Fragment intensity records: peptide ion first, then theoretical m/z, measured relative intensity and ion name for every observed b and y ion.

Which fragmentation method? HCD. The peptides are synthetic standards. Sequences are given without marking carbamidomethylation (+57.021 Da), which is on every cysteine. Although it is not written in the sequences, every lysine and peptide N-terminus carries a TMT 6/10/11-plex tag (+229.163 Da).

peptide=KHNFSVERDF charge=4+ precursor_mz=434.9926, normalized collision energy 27
Masse 166.086, Int. 2 y1
Masse 242.167, Int. 5 b2^3+
Masse 280.181, Int. 56 b3^3+
Masse 294.218, Int. 4 b1^2+
Masse 329.204, Int. 28 b4^3+
Masse 333.166, Int. 4 y5^2+
Masse 358.215, Int. 26 b5^3+
Masse 362.747, Int. 68 b2^2+
Masse 419.769, Int. 100 b3^2+
Masse 437.214, Int. 8 y3
Masse 450.217, Int. 1 y7^2+
Masse 493.303, Int. 12 b4^2+
Masse 524.628, Int. 2 b9^3+
Masse 536.819, Int. 20 b5^2+
Masse 566.257, Int. 42 y4
Masse 586.353, Int. 1 b6^2+
Masse 587.428, Int. 1 b1
Masse 665.325, Int. 39 y5
Masse 752.357, Int. 52 y6
Masse 899.426, Int. 3 y7

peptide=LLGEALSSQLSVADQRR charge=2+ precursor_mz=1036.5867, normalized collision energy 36
Masse 175.119, Int. 100 y1
Masse 331.220, Int. 6 y2
Masse 343.254, Int. 48 b1
Masse 456.338, Int. 27 b2
Masse 459.279, Int. 71 y3
Masse 513.360, Int. 15 b3
Masse 642.402, Int. 36 b4
Masse 713.440, Int. 28 b5
Masse 715.889, Int. 11 y13^2+
Masse 808.921, Int. 5 y15^2+
Masse 826.524, Int. 26 b6
Masse 831.443, Int. 5 y7
Masse 865.463, Int. 9 y16^2+
Masse 913.556, Int. 16 b7
Masse 949.531, Int. 32 b16^2+
Masse 1000.588, Int. 10 b8
Masse 1128.646, Int. 16 b9
Masse 1241.730, Int. 18 b10
Masse 1328.762, Int. 7 b11
Masse 1427.831, Int. 5 b12
Masse 1498.868, Int. 5 b13
Masse 1613.895, Int. 33 b14
Masse 1898.054, Int. 9 b16

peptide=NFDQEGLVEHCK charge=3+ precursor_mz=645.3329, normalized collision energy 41
Masse 337.186, Int. 26 y3^2+
Masse 344.213, Int. 20 b1
Masse 376.276, Int. 40 y1
Masse 401.708, Int. 2 y4^2+
Masse 451.242, Int. 2 y5^2+
Masse 491.282, Int. 19 b2
Masse 536.306, Int. 100 y2
Masse 606.308, Int. 73 b3
Masse 673.365, Int. 34 y3
Masse 734.367, Int. 35 b4
Masse 802.408, Int. 20 y4
Masse 863.410, Int. 23 b5
Masse 901.476, Int. 9 y5
Masse 920.431, Int. 79 b6
Masse 1014.560, Int. 1 y6
Masse 1033.515, Int. 25 b7
Masse 1071.582, Int. 2 y7
Masse 1132.584, Int. 6 b8
Masse 1200.624, Int. 1 y8
Masse 1261.626, Int. 4 b9

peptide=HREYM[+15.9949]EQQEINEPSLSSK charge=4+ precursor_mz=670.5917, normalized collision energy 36
Masse 175.115, Int. 1 b2^3+
Masse 367.229, Int. 1 b1
Masse 376.276, Int. 18 y1
Masse 407.196, Int. 2 b7^3+
Masse 424.258, Int. 13 y6^2+
Masse 449.882, Int. 1 b8^3+
Masse 463.308, Int. 44 y2
Masse 481.739, Int. 3 b5^2+
Masse 492.896, Int. 3 b9^3+
Masse 523.330, Int. 2 b2
Masse 546.261, Int. 7 b6^2+
Masse 550.340, Int. 100 y3
Masse 610.290, Int. 19 b7^2+
Masse 611.619, Int. 8 b12^3+
Masse 652.373, Int. 3 b3
Masse 663.424, Int. 27 y4
Masse 674.319, Int. 33 b8^2+
Masse 738.841, Int. 98 b9^2+
Masse 750.456, Int. 27 y5
Masse 795.383, Int. 28 b10^2+
Masse 815.436, Int. 1 b4
Masse 847.509, Int. 35 y6
Masse 852.404, Int. 38 b11^2+
Masse 916.925, Int. 25 b12^2+
Masse 962.472, Int. 1 b5
Masse 965.452, Int. 2 b13^2+
Masse 976.551, Int. 2 y7
Masse 1008.968, Int. 2 b14^2+
Masse 1091.514, Int. 2 b6
Masse 1219.573, Int. 3 b7
Masse 1476.674, Int. 3 b9
Masse 1589.758, Int. 1 b10

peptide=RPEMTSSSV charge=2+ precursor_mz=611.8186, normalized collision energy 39
Masse 118.086, Int. 43 y1
Masse 205.118, Int. 100 y2
Masse 292.150, Int. 11 y3
Masse 372.207, Int. 17 b4^2+
Masse 386.271, Int. 52 b1
Masse 422.731, Int. 37 b5^2+
Masse 466.247, Int. 58 b6^2+
Masse 480.230, Int. 4 y5
Masse 509.763, Int. 89 b7^2+
Masse 553.279, Int. 73 b8^2+
Masse 743.407, Int. 12 b4
Masse 837.366, Int. 6 y8
Masse 844.455, Int. 15 b5
Masse 931.487, Int. 18 b6
Masse 1018.519, Int. 20 b7
Masse 1105.551, Int. 10 b8

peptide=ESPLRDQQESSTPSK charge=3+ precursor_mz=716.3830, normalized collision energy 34
Masse 280.684, Int. 10 y3^2+
Masse 359.213, Int. 30 b1
Masse 376.276, Int. 44 y1
Masse 406.745, Int. 5 b5^2+
Masse 446.245, Int. 43 b2
Masse 463.308, Int. 28 y2
Masse 464.258, Int. 21 b6^2+
Masse 528.288, Int. 3 b7^2+
Masse 543.298, Int. 3 b3
Masse 560.361, Int. 100 y3
Masse 656.382, Int. 34 b4
Masse 656.838, Int. 12 b9^2+
Masse 661.408, Int. 14 y4
Masse 700.354, Int. 13 b10^2+
Masse 743.870, Int. 7 b11^2+
Masse 748.440, Int. 10 y5
Masse 794.394, Int. 6 b12^2+
Masse 835.472, Int. 18 y6
Masse 851.452, Int. 4 y13^2+
Masse 886.437, Int. 5 b14^2+
Masse 894.968, Int. 7 y14^2+
Masse 927.510, Int. 13 b6
Masse 964.515, Int. 9 y7
Masse 1055.568, Int. 5 b7
Masse 1312.669, Int. 4 b9
Masse 1587.781, Int. 5 b12

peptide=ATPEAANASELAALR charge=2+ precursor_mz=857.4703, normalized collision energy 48
Masse 175.119, Int. 63 y1
Masse 288.203, Int. 8 y2
Masse 301.207, Int. 100 b1
Masse 359.240, Int. 9 y3
Masse 402.255, Int. 41 b2
Masse 430.277, Int. 8 y4
Masse 543.361, Int. 16 y5
Masse 628.350, Int. 31 b4
Masse 672.404, Int. 4 y6
Masse 699.387, Int. 25 b5
Masse 759.436, Int. 3 y7
Masse 770.425, Int. 14 b6
Masse 830.473, Int. 3 y8
Masse 884.468, Int. 6 b7
Masse 944.516, Int. 2 y9
Masse 955.505, Int. 1 b8
Masse 1015.553, Int. 2 y10
Masse 1086.590, Int. 3 y11
Masse 1171.579, Int. 2 b10
Masse 1215.633, Int. 1 y12
Masse 1312.686, Int. 4 y13

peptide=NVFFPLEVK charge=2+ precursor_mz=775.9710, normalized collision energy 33
Masse 344.213, Int. 41 b1
Masse 376.276, Int. 38 y1
Masse 407.765, Int. 2 y5^2+
Masse 443.282, Int. 57 b2
Masse 475.344, Int. 30 y2
Masse 481.300, Int. 1 y6^2+
Masse 590.350, Int. 64 b3
Masse 604.387, Int. 14 y3
Masse 717.471, Int. 6 y4
Masse 737.418, Int. 72 b4
Masse 814.524, Int. 100 y5
Masse 834.471, Int. 2 b5
Masse 947.555, Int. 5 b6
Masse 961.592, Int. 26 y6
Masse 1076.598, Int. 12 b7
Masse 1108.660, Int. 23 y7
Masse 1175.666, Int. 6 b8
Masse 1207.729, Int. 7 y8